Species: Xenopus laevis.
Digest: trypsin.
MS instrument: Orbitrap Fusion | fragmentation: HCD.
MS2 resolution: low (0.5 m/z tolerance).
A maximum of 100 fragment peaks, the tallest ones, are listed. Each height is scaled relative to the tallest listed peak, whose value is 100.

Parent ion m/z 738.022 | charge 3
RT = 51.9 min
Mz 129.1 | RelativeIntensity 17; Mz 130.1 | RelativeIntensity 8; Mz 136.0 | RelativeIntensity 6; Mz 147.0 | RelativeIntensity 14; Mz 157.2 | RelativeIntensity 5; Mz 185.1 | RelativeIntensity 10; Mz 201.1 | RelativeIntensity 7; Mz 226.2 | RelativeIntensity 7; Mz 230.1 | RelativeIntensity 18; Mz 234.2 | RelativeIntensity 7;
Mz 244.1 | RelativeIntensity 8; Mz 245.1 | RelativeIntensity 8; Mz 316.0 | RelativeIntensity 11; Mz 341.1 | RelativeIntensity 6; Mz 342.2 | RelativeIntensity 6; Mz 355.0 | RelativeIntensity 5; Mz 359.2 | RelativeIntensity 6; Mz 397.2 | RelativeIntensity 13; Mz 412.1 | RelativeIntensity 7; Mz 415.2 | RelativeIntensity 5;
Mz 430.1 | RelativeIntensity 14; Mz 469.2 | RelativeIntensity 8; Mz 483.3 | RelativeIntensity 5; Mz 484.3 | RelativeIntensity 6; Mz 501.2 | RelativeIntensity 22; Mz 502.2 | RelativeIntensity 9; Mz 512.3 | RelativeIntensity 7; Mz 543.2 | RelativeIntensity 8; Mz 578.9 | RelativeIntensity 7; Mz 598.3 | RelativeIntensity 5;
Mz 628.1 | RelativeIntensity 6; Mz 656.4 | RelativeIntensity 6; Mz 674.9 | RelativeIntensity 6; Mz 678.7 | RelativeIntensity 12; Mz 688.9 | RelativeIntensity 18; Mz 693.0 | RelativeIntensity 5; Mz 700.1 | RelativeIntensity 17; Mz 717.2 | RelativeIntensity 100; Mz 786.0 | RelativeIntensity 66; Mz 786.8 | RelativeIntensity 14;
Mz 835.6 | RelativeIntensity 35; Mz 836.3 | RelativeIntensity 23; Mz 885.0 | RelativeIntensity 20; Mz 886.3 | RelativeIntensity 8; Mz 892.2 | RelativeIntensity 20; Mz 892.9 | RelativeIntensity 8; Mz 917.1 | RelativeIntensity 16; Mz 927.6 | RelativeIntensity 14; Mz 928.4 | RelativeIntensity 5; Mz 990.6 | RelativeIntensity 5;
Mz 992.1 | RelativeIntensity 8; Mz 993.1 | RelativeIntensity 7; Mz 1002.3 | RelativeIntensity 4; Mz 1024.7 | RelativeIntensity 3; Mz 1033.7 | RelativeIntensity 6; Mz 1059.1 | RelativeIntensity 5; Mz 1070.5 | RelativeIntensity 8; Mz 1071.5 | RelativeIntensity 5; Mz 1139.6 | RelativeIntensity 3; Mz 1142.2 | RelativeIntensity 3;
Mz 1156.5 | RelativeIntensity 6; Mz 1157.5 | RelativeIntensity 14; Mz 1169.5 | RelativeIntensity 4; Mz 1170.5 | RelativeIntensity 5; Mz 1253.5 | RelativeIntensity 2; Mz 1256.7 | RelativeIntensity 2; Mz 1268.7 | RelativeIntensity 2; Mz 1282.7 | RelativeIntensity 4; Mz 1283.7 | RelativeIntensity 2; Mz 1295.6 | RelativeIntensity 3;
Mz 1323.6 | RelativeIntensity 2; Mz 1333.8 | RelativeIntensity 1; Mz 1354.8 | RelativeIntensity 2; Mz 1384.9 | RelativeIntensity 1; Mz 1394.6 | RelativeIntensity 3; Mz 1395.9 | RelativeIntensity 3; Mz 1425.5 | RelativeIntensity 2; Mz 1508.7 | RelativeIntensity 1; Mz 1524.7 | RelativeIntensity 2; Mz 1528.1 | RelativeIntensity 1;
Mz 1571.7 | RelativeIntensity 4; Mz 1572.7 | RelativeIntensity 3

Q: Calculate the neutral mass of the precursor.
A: Neutral mass: 2211.044 Da; formula: (m/z − 1.00728) × 3.

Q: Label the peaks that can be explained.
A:
| m/z | ion |
|---|---|
| 129.1 | y1-H2O |
| 147.0 | y1 |
| 230.1 | b3 |
| 341.1 | b4-H2O |
| 359.2 | b4 |
| 412.1 | b5-H2O |
| 430.1 | b5 |
| 483.3 | y4-H2O |
| 484.3 | y4-NH3 |
| 501.2 | y4 |
| 502.2 | y4+i |
| 543.2 | b6 |
| 578.9 | y9²⁺ |
| 693.0 | y11²⁺ |
| 700.1 | y18³⁺ |
| 786.0 | y13²⁺ |
| 835.6 | y14²⁺ |
| 886.3 | y7-NH3 |
| 892.2 | y15²⁺ |
| 927.6 | y16²⁺ |
| 992.1 | y17²⁺ |
| 1033.7 | b19²⁺ |
| 1139.6 | y9-NH3 |
| 1156.5 | y9 |

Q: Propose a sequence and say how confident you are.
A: GGDEALVGEEVPRDWTPQEK
Certainty: very high

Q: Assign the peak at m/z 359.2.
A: For m/z 359.2, the assignment is b4: the first 4 residues (GGDE), charge 1+.

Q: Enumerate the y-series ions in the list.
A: y1, y4, y9, y11, y13, y14, y15, y16, y17 and y18.

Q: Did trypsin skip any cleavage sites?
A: Uncut after R13; total 1.